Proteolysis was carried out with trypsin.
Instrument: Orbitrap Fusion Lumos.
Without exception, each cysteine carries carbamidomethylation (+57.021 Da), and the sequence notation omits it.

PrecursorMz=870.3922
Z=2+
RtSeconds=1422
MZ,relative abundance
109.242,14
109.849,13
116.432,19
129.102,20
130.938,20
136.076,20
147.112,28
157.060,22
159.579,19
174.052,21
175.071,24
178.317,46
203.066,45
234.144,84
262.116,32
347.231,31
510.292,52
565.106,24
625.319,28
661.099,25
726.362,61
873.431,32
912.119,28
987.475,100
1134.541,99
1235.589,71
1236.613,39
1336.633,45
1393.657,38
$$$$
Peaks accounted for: y1 +K 147.112, y2 +S 234.144, y3 +L 347.231, y4 +Y 510.292, y5 +N[+0.9840] 625.319, y6 +T 726.362, y7 +F 873.431, y8 +N 987.475, y9 +F 1134.541, y10 +T 1235.589, y11 +T 1336.633, y12 +G 1393.657, b2 +SD 203.066, y1-18 129.102, a2 175.071, int(FN) 262.116, Imm-Y 136.076
Rank 1: SDGSGTTFNFTN[+0.9840]YLSK - 99%
Modifications: deamidation on N12 | Mass error: +0.7 ppm | Intensity explained: 74% | Cleavages seen: 13 of 15 | Precursor neutral mass: 1738.770 Da | Residues the ladder does not order: S1-D2, G3-S4